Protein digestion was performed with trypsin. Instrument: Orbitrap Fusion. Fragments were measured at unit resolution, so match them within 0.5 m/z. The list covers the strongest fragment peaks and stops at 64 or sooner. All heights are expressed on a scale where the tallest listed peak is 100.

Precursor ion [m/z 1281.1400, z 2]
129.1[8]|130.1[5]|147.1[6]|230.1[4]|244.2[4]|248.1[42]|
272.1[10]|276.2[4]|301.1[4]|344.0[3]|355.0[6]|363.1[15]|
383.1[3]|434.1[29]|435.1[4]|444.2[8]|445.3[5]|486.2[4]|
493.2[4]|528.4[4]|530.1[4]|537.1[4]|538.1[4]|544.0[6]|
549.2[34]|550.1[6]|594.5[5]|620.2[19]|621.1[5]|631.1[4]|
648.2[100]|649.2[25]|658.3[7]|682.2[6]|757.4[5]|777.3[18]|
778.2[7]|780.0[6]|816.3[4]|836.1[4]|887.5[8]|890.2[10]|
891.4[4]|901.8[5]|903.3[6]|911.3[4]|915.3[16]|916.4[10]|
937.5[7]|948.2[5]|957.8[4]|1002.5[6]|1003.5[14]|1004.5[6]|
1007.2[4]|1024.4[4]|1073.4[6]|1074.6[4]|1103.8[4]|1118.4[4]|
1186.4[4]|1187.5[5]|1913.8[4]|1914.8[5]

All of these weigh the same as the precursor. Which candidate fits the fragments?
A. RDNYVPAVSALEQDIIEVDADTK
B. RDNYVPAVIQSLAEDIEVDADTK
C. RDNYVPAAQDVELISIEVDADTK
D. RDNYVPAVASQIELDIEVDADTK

Answer: A
How many b and y ions match? 22 for A, 15 for B, 15 for C and 18 for D.

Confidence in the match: high, 98%
Assigned peaks:
y1 147.1
y2 248.1
y3 363.1
y4 434.1
y5 549.2
y7 777.3
y8 890.2
y9 1003.5
y10 1118.4
b2 272.1
b7 816.3
b8 915.3
b9 1002.5
b10 1073.4
b11 1186.4
y2-H2O 230.1
a2 244.2
a5 620.2
a8 887.5
y6 or b5 648.2
y4 13C 435.1
y5 13C 550.1
y7 13C 778.2
y8 13C 891.4
b8 13C 916.4
y9 13C 1004.5